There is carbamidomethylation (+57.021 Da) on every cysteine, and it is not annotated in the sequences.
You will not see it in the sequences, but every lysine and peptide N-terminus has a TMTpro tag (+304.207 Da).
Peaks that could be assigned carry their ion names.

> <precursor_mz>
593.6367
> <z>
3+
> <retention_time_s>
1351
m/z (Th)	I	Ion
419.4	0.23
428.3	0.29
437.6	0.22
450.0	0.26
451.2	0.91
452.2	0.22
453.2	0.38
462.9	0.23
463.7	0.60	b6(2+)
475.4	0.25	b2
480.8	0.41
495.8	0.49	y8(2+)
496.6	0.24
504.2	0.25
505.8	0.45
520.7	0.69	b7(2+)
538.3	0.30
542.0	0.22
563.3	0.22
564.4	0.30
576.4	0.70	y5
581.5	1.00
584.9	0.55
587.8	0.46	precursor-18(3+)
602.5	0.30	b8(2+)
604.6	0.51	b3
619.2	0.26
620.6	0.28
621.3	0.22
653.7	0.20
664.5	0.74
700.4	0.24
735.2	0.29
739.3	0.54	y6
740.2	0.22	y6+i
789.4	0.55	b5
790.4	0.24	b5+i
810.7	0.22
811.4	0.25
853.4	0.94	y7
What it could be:
#1 AVEGQHNYLCAGR 99%
PTMs: only the fixed ones; Error: +1.6 ppm; Intensity explained: 41%; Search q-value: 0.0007

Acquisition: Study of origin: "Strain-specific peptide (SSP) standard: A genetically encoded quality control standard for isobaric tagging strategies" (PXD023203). The sample was taken from Mus musculus. Digest: trypsin. The spectra come from Orbitrap Eclipse, and fragmentation was by CID. Fragment masses are of low resolution, good to about 0.5 m/z.